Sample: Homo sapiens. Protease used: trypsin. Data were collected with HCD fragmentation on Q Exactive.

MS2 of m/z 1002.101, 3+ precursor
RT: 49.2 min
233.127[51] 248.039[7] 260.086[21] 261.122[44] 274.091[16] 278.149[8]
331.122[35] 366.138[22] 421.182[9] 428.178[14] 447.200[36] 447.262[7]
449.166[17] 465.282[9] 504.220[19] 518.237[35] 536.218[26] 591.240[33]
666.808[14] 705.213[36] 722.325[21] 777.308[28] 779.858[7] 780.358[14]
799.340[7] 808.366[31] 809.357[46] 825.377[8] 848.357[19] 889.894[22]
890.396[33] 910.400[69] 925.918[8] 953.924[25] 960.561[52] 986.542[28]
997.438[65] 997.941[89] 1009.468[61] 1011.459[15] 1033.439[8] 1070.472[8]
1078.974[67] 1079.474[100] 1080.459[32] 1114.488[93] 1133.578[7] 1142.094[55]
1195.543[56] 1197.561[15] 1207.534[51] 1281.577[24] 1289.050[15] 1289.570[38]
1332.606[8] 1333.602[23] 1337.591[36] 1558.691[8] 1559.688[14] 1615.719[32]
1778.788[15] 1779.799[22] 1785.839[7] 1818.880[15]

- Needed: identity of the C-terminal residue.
  The residue is arginine (R).

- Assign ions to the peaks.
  {"233.127": "int(PY-CO)", "260.086": "int(SGD)", "261.122": "int(PY)", "331.122": "b4", "421.182": "int(YWA)", "428.178": "b5", "447.200": "y9-NH3(2+)", "518.237": "int(PYWA)", "536.218": "y5", "591.240": "b6", "666.808": "y12(2+)", "722.325": "y7", "777.308": "b7", "779.858": "y14(2+)", "808.366": "y15(2+)", "809.357": "y8", "848.357": "b8", "889.894": "y16(2+)", "890.396": "y16(2+) isotope", "910.400": "y9", "953.924": "y18(2+)", "997.438": "y19(2+)", "997.941": "y19(2+) isotope", "1009.468": "y10", "1070.472": "y20-NH3(2+)", "1078.974": "y20(2+)", "1079.474": "y20(2+) isotope", "1080.459": "b10-H2O", "1114.488": "y21(2+)", "1195.543": "y11", "1207.534": "y22(2+)", "1289.050": "y23(2+)", "1332.606": "y12", "1337.591": "y24(2+)", "1558.691": "y14", "1559.688": "y14 isotope", "1615.719": "y15", "1778.788": "y16", "1779.799": "y16 isotope"}

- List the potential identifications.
  ASGDPYWAYSGAYGPEHWVTSSVSC[+57.0215]GGR (0.99)

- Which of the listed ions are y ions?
  y5, y7, y8, y9, y10, y11, y12, y14, y15, y16, y18, y19, y20, y21, y22, y23 and y24.

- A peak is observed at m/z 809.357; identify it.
  The ion y8 gives the peak at m/z 809.357; it corresponds to the last 8 residues (SSVSCGGR), charge 1+.

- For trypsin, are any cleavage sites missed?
  Missed cleavages: none.